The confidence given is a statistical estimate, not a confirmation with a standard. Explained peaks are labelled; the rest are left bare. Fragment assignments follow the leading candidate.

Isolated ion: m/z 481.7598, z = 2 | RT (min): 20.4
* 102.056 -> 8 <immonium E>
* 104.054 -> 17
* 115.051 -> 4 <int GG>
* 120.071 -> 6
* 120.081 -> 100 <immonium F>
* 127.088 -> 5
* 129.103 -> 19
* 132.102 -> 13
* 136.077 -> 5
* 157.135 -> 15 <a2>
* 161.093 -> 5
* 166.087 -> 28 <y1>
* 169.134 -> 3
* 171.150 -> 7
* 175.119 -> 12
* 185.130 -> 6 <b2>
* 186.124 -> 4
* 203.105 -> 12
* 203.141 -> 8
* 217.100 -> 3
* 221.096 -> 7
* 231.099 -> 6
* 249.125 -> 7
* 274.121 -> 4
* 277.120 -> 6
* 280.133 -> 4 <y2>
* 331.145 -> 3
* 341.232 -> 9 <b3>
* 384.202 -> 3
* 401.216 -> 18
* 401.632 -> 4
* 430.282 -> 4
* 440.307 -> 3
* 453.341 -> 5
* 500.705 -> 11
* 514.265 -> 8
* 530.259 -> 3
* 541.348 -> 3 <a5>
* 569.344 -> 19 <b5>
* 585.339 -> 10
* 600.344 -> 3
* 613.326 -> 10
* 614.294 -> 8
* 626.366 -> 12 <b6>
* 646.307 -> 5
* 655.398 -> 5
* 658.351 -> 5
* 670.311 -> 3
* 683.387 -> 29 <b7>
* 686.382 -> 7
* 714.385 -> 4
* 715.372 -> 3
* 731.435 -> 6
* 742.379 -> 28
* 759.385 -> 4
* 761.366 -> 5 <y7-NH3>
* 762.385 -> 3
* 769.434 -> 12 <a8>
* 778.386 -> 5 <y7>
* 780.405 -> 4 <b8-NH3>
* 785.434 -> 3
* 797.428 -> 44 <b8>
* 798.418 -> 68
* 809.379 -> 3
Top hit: AIRVEGGNF - 0.99
PTMs: none | Intensity explained: 44% | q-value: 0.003 | Specificity: one end was not made by the enzyme | Residues the ladder does not order: A1-I2, V4-E5

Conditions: Species: Desulfofundulus sp. TPOSR. The sample: strain: TPOSR (DSM 110707); genome: GCF_011393055.1; material: cells; treatment: methanol (20 mM) as electron donor; time: mid-exponential phase. Digestion protease: trypsin. MS2 spectra: HCD, acquired on Orbitrap Exploris 480.